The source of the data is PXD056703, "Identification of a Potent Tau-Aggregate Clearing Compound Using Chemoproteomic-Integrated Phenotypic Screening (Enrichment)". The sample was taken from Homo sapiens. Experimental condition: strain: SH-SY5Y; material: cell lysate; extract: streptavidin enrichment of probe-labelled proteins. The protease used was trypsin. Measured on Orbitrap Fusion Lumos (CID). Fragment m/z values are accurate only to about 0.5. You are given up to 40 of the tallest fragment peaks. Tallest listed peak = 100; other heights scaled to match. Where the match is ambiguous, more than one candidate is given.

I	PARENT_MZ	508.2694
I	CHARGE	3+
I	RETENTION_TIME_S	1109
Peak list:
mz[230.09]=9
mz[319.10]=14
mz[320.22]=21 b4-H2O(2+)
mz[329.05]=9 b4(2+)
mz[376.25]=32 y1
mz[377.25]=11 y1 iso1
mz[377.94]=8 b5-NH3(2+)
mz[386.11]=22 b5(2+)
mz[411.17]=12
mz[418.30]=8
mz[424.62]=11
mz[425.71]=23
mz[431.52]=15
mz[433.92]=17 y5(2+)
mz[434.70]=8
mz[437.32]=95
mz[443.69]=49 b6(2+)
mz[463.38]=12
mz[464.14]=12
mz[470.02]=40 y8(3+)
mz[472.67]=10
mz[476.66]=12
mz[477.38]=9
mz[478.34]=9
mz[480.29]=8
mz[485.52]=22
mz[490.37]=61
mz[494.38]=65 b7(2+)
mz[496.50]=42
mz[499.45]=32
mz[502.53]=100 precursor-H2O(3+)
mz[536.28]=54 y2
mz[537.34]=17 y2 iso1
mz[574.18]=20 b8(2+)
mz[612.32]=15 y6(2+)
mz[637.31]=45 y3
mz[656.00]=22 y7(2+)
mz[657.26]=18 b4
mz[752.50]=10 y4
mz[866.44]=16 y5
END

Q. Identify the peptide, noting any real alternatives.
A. DPSK(tmt)NDTC(cam)K(tmt)
Confidence: 0.99

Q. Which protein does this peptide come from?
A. Cytochrome b5 type B (CYB5B, O43169), residues 112 to 120.

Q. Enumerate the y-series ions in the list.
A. y1, y2, y3, y4, y5, y6, y7 and y8.

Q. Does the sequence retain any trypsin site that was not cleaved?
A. The peptide has 1, after K4.